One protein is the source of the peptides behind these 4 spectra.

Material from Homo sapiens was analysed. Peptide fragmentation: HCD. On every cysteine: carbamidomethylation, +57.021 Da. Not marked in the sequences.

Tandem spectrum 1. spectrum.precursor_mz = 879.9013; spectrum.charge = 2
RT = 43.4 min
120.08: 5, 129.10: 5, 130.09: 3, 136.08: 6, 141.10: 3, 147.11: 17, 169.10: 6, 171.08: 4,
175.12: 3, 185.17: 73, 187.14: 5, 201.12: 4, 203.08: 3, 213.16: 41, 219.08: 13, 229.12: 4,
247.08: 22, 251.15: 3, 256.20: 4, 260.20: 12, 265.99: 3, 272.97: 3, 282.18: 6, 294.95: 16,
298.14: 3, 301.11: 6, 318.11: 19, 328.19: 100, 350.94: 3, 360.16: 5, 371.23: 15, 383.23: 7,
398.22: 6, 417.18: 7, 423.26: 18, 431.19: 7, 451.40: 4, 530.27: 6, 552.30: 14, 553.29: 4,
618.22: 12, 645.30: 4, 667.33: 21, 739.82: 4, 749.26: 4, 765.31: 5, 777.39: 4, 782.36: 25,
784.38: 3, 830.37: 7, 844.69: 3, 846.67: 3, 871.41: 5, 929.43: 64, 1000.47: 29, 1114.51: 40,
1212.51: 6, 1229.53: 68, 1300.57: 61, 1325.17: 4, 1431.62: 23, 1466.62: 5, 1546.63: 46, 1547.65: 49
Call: VLDMADNAFDDEYLK (confident)
Fragment ions: 328.19 is b3; 185.17 is a2; 1229.53 is y10; 929.43 is y7; 1300.57 is y11; 1547.65 is y13 isotope; 1546.63 is y13; 213.16 is b2; 1114.51 is y9; 1000.47 is y8; 782.36 is y6; 1431.62 is y12; 247.08 is int DM; 667.33 is y5; 318.11 is int DMA; 423.26 is y3; 147.11 is y1; 552.30 is y4; 219.08 is int DM-CO; 260.20 is y2; 830.37 is b8; 431.19 is int LDMA; 301.11 is int ADN; 530.27 is b5; 1212.51 is y10-NH3; 136.08 is imm(Y); 129.10 is y1-H2O; 765.31 is y13-NH3²⁺; 360.16 is int LDM; 120.08 is imm(F); 229.12 is int LD; 201.12 is int LD-CO; 645.30 is b6; 130.09 is y1-NH3; 203.08 is int MA

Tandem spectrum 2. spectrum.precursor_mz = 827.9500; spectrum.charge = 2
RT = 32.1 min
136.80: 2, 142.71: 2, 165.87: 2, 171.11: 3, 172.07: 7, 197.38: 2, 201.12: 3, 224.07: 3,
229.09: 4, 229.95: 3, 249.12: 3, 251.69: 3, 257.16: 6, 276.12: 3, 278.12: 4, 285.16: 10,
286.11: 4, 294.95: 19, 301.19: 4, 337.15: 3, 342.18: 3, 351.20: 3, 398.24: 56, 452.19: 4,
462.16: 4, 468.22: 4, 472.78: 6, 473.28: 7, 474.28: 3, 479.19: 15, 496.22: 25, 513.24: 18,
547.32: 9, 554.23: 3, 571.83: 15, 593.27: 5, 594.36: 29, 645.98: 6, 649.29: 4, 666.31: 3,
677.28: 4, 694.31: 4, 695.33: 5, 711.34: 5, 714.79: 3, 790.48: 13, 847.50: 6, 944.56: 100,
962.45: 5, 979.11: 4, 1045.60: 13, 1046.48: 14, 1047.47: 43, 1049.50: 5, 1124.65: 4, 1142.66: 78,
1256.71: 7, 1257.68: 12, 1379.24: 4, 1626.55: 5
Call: GNINNPTPGPVPVPGPK (confident)
Fragment ions: 944.56 is y10; 1142.66 is y12; 398.24 is y4; 594.36 is y6; 496.22 is b5-NH3; 513.24 is b5; 571.83 is y12²⁺; 1045.60 is y11; 790.48 is y8; 285.16 is b3; 172.07 is b2; 1256.71 is y13; 473.28 is y10²⁺ isotope; 472.78 is y10²⁺; 257.16 is a3; 847.50 is y9; 593.27 is b6-NH3; 711.34 is b7; 1124.65 is y12-H2O; 694.31 is b7-NH3; 229.09 is int NN; 301.19 is y3; 351.20 is int PGPV; 342.18 is int NIN

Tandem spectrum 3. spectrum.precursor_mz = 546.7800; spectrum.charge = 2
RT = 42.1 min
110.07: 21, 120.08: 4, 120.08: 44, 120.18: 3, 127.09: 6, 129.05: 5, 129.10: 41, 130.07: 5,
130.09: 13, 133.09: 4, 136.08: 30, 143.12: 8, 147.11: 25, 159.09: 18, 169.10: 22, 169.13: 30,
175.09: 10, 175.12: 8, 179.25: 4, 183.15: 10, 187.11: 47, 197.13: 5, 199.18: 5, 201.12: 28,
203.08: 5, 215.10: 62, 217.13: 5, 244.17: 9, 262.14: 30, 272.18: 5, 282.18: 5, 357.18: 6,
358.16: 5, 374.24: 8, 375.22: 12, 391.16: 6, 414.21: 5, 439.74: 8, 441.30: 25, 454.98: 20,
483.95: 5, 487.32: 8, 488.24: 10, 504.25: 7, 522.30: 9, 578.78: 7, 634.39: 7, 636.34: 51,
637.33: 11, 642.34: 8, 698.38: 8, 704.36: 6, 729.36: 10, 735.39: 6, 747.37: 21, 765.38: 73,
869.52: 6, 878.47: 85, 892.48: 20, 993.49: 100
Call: VDIENFLDK (probable)
Fragment ions: 993.49 is y8; 878.47 is y7; 765.38 is y6; 215.10 is b2; 636.34 is y5; 187.11 is a2; 120.08 is imm(F); 129.10 is y1-H2O; 262.14 is y2; 147.11 is y1; 747.37 is y6-H2O; 130.09 is y1-NH3; 375.22 is y3; 522.30 is y4; 439.74 is y7²⁺; 504.25 is int IENF; 357.18 is int IEN; 358.16 is int DIE

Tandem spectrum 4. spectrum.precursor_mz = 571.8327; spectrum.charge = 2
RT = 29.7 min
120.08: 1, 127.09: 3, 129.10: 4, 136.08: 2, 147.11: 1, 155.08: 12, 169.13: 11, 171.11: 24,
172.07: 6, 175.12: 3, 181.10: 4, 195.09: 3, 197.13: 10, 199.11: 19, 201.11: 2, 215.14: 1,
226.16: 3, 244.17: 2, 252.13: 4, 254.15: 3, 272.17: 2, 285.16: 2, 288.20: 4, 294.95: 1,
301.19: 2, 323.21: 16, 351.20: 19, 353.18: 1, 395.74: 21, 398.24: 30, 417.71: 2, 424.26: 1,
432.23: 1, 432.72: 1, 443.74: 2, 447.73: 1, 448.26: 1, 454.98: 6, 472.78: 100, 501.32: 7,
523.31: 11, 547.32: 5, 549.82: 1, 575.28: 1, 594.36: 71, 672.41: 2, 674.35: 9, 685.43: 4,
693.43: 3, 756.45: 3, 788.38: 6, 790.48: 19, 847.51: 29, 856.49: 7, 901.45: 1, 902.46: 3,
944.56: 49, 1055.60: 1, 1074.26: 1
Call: PTPGPVPVPGPK (confident)
Fragment ions: 472.78 is y10²⁺; 594.36 is y6; 944.56 is y10; 398.24 is y4; 847.51 is y9; 171.11 is a2; 395.74 is y8²⁺; 351.20 is int PGPV; 790.48 is y8; 199.11 is b2; 155.08 is int PG; 169.13 is int PV-CO; 523.31 is y11²⁺; 197.13 is int PV; 547.32 is int PGPVPV; 129.10 is y1-H2O; 181.10 is b2-H2O; 252.13 is int PGP; 127.09 is int PG-CO; 226.16 is y2-H2O; 693.43 is y7; 254.15 is int GPV; 244.17 is y2; 301.19 is y3; 147.11 is y1; 353.18 is b4; 424.26 is y9²⁺; 432.23 is b5-H2O; 448.26 is int PGPVP

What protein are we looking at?
Ecto-ADP-ribosyltransferase 3 (ART3, Q13508).

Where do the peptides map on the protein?
VLDMADNAFDDEYLK (28-42), VDIENFLDK (209-217), GNINNPTPGPVPVPGPK (340-356), PTPGPVPVPGPK (345-356).

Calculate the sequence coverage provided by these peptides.
41 out of 389 residues (11%).